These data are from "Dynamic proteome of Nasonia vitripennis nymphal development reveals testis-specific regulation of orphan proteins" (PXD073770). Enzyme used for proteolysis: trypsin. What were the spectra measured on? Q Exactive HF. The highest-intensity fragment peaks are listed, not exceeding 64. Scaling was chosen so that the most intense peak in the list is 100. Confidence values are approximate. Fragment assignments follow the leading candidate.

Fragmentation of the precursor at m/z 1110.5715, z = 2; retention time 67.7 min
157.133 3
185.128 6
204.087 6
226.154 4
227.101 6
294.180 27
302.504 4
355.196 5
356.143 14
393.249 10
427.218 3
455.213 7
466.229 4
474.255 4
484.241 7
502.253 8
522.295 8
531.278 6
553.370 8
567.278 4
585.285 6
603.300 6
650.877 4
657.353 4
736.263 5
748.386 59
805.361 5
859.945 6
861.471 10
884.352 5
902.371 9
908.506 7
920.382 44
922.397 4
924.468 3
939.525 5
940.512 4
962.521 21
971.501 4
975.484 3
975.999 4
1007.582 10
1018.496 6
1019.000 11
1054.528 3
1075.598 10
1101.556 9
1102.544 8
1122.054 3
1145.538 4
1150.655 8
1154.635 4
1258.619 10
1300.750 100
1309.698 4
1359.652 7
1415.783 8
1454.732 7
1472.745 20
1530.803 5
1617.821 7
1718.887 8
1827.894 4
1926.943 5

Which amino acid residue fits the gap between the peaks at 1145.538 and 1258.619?
The gap is 113.081, which matches leucine or isoleucine (L/I), residue mass 113.084.

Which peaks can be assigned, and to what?
y2+ +FK	294.18
y3+ +V	393.25
y4+ +E	522.30
y6+ +PE	748.39
y7+ +L	861.47
y8+ +T	962.52
y9+ +I	1075.60
y11+ +PK	1300.75
y11++	650.88
y12+ +D	1415.78
y13+ +D	1530.80
y14+ +S	1617.82
y15+ +T	1718.89
y15++	859.95
y16++ +E	924.47
y18++ +ST	1018.50
b2+ +LA	185.13
b5+ +STE	502.25
b6+ +T	603.30
b8+ +SD	805.36
b9+ +D	920.38
b11+ +PK	1145.54
b12+ +I	1258.62
b13+ +T	1359.65
b14+ +L	1472.75
b17+ +PEE	1827.89
b18+ +V	1926.94
b4-H2O+	355.20
b5-H2O+	484.24
b6-H2O+	585.29
b9-H2O+	902.37
b14-H2O+	1454.73
a2+	157.13
a5+	474.26
p-H2O++	1101.56
int PK	226.15
int PE	227.10
int PEE	356.14
int PEEV	455.21
int PKITL	553.37
y18++ iso1	1019.00

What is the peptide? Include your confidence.
1. LASTETSDDPKITLPEEVFK [near certain]